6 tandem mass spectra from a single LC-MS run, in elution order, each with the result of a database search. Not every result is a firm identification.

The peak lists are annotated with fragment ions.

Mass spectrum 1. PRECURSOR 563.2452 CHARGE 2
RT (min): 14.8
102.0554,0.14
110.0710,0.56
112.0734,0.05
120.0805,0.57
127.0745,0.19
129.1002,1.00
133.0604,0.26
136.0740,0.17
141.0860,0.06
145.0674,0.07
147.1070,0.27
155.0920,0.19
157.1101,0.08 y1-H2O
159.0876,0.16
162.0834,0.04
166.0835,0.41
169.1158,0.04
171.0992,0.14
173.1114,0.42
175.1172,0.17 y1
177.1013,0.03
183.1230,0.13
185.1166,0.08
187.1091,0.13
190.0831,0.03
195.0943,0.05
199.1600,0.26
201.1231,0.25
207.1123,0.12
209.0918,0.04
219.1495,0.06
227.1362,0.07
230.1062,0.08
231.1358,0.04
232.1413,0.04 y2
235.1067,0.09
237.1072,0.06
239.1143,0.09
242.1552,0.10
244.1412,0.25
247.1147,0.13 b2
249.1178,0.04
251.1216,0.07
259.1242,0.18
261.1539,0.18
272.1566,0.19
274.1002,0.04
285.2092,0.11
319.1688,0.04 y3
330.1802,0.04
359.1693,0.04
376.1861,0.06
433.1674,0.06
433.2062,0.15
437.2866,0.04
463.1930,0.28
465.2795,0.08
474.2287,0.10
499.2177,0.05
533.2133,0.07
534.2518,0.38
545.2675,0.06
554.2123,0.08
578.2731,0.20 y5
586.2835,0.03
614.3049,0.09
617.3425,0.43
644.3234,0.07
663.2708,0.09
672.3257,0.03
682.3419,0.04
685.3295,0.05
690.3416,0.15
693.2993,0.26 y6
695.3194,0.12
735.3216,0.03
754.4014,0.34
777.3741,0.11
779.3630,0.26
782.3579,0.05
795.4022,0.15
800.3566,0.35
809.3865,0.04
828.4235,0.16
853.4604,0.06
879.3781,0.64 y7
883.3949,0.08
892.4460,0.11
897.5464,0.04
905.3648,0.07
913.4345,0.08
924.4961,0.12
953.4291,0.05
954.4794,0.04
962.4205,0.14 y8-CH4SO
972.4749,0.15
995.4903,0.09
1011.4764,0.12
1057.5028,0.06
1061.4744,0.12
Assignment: VM(ox)WDMQSGR
Estimated confidence: 0.75
Runners-up: n/a
Neutral mass: 1124.476 Da

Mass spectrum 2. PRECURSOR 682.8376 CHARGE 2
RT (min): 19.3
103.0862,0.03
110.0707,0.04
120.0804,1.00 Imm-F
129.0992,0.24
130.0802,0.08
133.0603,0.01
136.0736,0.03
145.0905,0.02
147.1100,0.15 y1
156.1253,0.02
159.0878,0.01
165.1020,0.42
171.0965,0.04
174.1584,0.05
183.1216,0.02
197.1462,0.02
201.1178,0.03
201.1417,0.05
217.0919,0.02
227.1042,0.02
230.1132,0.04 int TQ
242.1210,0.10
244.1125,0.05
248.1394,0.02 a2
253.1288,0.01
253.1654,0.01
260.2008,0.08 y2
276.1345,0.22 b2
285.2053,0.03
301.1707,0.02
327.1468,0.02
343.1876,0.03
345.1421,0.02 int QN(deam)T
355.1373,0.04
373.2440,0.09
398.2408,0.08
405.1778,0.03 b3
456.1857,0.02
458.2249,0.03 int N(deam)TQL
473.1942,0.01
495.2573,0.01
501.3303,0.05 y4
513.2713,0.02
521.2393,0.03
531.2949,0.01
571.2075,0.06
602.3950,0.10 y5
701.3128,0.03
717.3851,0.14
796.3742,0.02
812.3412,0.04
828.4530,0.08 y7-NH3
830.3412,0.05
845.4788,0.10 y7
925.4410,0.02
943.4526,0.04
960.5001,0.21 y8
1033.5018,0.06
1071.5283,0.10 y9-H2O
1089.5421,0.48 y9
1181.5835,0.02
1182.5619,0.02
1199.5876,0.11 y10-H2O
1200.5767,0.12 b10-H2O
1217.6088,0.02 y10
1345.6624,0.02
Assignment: FQEDQN(deam)TQLLK
Estimated confidence: 0.95
Runners-up: n/a
Calculated monoisotopic mass: 1363.6620 Da | Neutral mass: 1363.661 Da

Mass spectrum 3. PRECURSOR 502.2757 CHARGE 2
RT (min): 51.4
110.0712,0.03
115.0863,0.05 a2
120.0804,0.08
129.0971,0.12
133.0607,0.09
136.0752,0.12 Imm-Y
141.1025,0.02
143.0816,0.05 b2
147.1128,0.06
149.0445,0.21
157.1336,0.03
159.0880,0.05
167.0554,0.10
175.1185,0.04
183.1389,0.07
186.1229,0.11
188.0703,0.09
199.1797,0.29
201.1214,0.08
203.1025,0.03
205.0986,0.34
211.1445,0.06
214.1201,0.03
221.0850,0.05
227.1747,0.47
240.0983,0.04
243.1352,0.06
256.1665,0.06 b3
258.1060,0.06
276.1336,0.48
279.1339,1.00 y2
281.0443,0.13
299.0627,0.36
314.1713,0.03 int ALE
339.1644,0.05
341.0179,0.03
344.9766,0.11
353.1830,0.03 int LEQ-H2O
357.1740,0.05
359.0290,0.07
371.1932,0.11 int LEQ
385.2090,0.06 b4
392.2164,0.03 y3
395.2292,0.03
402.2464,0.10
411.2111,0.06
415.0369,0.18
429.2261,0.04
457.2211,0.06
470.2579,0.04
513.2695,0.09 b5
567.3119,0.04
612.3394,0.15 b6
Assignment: AALEQVLPY
Estimated confidence: 0.99
Runners-up: n/a
Calculated monoisotopic mass: 1002.5386 Da | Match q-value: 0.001 | Neutral mass: 1002.537 Da

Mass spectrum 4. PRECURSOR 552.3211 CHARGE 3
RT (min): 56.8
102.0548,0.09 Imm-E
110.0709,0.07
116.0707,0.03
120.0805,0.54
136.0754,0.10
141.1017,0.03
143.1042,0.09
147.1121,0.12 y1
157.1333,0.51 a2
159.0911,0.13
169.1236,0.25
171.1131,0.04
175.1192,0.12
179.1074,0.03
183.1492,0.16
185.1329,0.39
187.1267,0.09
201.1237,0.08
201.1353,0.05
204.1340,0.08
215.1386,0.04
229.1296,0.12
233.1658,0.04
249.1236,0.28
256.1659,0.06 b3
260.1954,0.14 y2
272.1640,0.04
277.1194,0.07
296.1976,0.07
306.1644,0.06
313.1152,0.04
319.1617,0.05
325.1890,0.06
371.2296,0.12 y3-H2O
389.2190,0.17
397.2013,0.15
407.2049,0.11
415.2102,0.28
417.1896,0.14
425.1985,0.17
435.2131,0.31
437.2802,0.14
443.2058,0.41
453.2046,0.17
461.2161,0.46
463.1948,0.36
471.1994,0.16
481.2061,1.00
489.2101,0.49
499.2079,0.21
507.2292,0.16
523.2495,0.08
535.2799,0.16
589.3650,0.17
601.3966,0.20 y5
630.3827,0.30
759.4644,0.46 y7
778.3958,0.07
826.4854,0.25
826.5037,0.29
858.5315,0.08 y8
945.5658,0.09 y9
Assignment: AIAPINESVSAIVELK as its M+1 isotope
Estimated confidence: 0.90
Runners-up: n/a
Calculated monoisotopic mass: 1652.9349 Da | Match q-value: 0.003 | Neutral mass: 1653.941 Da (M+1 peak)

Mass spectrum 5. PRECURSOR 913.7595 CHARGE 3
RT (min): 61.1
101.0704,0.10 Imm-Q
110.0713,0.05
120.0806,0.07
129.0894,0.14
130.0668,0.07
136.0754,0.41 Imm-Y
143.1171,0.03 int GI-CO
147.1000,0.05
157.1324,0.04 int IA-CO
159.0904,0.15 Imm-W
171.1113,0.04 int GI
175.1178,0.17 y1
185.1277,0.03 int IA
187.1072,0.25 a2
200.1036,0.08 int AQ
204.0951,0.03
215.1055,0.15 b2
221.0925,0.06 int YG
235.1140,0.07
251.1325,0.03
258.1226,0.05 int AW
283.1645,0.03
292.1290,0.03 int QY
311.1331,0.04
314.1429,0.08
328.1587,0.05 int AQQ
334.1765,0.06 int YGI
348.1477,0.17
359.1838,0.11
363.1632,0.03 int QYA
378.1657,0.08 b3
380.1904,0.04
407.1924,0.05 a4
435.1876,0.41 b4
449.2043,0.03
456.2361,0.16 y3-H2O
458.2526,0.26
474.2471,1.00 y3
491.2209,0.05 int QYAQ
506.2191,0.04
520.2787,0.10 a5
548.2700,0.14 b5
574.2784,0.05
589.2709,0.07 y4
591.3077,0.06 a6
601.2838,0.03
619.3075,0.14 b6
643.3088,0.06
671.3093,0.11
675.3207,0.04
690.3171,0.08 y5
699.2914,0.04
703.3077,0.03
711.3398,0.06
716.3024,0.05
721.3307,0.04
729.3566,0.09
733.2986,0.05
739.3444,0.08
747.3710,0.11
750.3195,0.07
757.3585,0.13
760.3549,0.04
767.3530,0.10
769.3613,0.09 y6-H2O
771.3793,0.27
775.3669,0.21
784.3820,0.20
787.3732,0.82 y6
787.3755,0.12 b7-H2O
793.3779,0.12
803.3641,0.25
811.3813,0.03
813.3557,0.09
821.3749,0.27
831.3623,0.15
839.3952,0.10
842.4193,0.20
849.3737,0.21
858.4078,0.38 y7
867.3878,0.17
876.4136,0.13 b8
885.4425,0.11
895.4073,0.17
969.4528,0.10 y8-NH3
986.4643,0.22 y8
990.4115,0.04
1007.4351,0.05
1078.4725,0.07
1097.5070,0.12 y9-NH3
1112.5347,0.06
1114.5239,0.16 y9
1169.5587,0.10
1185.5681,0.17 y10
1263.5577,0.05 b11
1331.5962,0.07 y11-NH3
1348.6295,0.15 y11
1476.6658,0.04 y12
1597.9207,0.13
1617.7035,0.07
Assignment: DVYGIAWASNWQYAQQAPTDP(ox)WR
Estimated confidence: 0.50
Runners-up: DVYGIAWASNWQYAQQAPTDPW(ox)R (0.25)
The peaks do not settle the modification site.
Neutral mass: 2738.257 Da

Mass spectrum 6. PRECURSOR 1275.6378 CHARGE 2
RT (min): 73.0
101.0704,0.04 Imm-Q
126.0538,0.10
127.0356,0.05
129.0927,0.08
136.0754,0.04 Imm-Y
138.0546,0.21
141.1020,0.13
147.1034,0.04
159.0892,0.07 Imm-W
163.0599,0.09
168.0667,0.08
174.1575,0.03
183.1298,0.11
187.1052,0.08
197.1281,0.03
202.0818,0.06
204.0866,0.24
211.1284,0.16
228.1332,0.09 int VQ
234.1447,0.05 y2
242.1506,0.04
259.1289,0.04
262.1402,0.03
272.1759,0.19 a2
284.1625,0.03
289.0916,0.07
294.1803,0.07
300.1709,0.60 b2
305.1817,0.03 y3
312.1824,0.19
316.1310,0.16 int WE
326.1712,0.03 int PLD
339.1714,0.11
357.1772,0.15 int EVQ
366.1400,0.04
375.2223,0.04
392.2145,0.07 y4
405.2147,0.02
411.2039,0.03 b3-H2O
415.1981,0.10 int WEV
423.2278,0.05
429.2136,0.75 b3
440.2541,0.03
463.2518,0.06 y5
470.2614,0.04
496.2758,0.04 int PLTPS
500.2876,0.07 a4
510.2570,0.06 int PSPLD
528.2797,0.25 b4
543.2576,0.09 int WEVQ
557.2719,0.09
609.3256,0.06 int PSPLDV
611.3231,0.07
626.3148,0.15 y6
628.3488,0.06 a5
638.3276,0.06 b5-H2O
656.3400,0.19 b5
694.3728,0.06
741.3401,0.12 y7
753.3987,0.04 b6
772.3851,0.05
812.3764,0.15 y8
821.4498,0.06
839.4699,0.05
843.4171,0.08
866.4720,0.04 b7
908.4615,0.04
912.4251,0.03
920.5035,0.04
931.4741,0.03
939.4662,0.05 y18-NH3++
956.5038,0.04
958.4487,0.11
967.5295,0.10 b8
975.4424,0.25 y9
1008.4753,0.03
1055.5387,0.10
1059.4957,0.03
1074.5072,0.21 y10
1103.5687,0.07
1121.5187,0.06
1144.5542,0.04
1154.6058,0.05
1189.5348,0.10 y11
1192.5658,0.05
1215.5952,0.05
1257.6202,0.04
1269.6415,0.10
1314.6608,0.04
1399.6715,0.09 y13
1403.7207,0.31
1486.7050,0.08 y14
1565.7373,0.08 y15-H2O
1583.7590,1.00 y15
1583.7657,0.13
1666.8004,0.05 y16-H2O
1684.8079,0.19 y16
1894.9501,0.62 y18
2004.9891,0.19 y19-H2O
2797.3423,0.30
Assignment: LWEVQPLTPSPLDVYADYASASK
Estimated confidence: 0.99
Runners-up: n/a
Calculated monoisotopic mass: 2549.2690 Da | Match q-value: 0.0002 | Neutral mass: 2549.261 Da

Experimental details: Proteolysis was carried out with trypsin.